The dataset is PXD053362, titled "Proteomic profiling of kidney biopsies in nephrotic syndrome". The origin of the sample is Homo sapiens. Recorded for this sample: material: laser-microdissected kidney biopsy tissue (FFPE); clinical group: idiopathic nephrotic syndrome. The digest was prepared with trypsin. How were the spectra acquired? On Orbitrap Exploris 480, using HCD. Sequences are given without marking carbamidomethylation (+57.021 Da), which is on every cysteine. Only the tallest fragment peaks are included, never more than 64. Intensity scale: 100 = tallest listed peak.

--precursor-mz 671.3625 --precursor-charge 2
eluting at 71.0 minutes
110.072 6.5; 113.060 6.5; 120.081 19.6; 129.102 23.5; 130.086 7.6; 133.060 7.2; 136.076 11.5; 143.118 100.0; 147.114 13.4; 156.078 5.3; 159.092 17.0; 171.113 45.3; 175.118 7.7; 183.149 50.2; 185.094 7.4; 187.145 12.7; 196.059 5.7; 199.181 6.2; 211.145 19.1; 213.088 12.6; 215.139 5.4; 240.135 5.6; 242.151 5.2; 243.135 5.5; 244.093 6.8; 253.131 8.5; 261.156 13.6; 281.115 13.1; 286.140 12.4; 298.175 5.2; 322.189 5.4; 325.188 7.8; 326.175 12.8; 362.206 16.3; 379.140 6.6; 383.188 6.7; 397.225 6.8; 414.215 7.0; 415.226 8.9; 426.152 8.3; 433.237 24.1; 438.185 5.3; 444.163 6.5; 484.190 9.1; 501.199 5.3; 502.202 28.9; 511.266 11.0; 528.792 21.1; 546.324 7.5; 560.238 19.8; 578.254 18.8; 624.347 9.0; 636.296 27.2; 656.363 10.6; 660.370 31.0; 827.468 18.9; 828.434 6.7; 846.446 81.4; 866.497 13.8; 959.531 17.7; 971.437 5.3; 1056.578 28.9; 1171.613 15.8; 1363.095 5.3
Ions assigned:
ion	m/z
a2	143.12
y7	846.45
int PI-28	183.15
b2	171.11
y6	660.37
y9	1056.58
y4	433.24
y1-18	129.10
y9^2	528.79
int PI	211.15
y8	959.53
imm. W	159.09
y3	362.21
y10	1171.61
y2	261.16
y1	147.11
int DP	213.09
b3	286.14
int PIWN	511.27
int PIWNI	624.35
y4-18	415.23
y1-17	130.09
y5	546.32
int DP-28	185.09
int IWN	414.22
int PIW	397.23
b4	383.19
y7-18	828.43
Match: GIDPIWNIATNK
Estimated confidence: 0.99
Monoisotopic mass: 1340.7089 Da
Error: +1.2 ppm
Intensity explained: 63%
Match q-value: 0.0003
Species: Homo sapiens
Cleavage: one end was not made by the enzyme